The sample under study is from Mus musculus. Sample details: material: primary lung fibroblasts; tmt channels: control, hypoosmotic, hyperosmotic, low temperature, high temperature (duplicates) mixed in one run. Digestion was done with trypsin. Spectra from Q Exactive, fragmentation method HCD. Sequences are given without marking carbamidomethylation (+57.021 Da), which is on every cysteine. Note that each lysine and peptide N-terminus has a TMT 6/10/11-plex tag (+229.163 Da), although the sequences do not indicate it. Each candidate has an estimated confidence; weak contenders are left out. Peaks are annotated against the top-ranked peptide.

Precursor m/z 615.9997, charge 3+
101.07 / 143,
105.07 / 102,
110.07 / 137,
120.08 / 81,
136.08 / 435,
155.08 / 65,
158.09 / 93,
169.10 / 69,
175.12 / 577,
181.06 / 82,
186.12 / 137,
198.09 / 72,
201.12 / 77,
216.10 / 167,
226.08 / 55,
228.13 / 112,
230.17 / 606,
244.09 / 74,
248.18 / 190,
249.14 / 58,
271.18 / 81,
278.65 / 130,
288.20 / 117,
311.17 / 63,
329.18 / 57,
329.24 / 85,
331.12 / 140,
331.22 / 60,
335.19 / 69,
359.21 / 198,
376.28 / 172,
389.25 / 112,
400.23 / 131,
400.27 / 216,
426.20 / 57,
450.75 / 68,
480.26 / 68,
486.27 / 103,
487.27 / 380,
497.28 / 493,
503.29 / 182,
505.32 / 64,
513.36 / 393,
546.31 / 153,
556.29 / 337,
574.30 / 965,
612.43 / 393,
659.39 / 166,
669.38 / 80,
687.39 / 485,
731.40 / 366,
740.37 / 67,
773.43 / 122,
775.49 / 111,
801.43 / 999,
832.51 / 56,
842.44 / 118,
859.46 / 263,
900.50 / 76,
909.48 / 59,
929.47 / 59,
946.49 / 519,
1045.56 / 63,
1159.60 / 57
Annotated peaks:
mz,ion
175.12,y1 +R
288.20,y2 +I
389.25,y3 +T
503.29,y4 +N
731.40,y6 +DL
859.46,y7 +Q
946.49,y8 +S
1045.56,y9 +V
1159.60,y10 +N
359.21,b1 +E
487.27,b2 +Q
574.30,b3 +S
687.39,b4 +L
801.43,b5 +N
900.50,b6 +V
158.09,y1-17
271.18,y2-17
186.12,y3-18^2
486.27,y4-17
842.44,y7-17
929.47,y8-17
556.29,b3-18
669.38,b4-18
331.22,a1
546.31,a3
659.39,a4
773.43,a5
198.09,QS-18 internal
201.12,SL internal
216.10,QS internal
228.13,LN internal
244.09,QD internal
311.17,QSL-18 internal
329.18,QSL internal
331.12,SQD internal
101.07,imm Q
230.17,cleaved tag
Leading candidate: EQSLNVSQDLNTIR
Conf.: high
Modified residues: only the fixed ones
Monoisotopic mass: 1844.9795 Da
Precursor mass error: -1.2 ppm
Share of listed intensity explained: 68%
Cleavages seen: 12 of 13
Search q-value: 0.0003
Measured neutral mass: 1844.977 Da
Stretches of unproven order: D9-L10
Likely also present: VALVYGQM(ox)NEPPGAR, charge 3, m/z 616.33; its peaks: y4 400.23, b2 400.27, y5 497.28, b3 513.36, b4 612.43, y7 740.37, b5 775.49, b6 832.51